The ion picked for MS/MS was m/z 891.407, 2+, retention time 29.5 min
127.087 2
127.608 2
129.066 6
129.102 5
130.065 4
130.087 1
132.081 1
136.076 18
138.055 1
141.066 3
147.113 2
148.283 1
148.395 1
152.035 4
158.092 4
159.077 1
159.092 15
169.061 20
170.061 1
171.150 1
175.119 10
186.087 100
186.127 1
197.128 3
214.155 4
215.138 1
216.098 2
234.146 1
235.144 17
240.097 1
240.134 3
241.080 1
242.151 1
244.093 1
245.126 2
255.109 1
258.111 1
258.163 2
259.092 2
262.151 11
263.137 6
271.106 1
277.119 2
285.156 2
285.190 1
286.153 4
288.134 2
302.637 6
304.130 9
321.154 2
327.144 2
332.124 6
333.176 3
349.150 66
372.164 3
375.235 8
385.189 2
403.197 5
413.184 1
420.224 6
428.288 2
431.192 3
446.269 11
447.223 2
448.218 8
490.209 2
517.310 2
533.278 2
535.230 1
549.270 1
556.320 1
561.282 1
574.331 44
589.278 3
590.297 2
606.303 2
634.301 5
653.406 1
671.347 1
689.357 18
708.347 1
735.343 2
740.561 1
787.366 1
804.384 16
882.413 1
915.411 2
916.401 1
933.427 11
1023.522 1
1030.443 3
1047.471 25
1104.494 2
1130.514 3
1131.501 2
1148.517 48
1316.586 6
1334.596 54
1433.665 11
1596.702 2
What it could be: {"GQYVWTNEDDGAALSR": "99%"}
Mods: none | Theoretical neutral mass: 1780.8016 Da | Explained intensity: 83% | Cleavages seen: 14 of 15 | Source protein: fumarate hydratase (EmuJ_000256500, A0A087W2H9) | Position in protein: 141-156 | Residues whose order the peaks leave open: G1-Q2
Ions assigned:
ion	m/z
y1	175.119
y2	262.151
y3	375.235
y4	446.269
y5	517.310
y6	574.331
y7	689.357
y8	804.384
y9	933.427
y10	1047.471
y11	1148.517
y12	1334.596
y13	1433.665
b2	186.087
b3	349.150
b4	448.218
b5	634.301
b6	735.343
y2-NH3	245.126
y6-H2O	556.320
y7-H2O	671.347
y9-H2O	915.411
y9-NH3	916.401
y10-NH3	1030.443
y11-H2O	1130.514
y12-H2O	1316.586
b2-NH3	169.061
b3-NH3	332.124
b4-NH3	431.192
a2	158.092
a3	321.154
a4	420.224
a5	606.303
internal-GA	129.066
internal-TN	216.098
internal-YV-CO	235.144
internal-NE	244.093
internal-YV	263.137
internal-VW	286.153
internal-WT	288.134
immonium Y	136.076
immonium W	159.092

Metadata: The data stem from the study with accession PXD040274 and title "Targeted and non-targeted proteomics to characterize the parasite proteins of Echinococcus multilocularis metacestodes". Source species: Echinococcus multilocularis. Sample details: material: metacestode vesicle tissue; method: nanoLC C18, Q Exactive, data-dependent label-free. Proteins were cut into peptides with trypsin. Tandem mass spectra were obtained by HCD.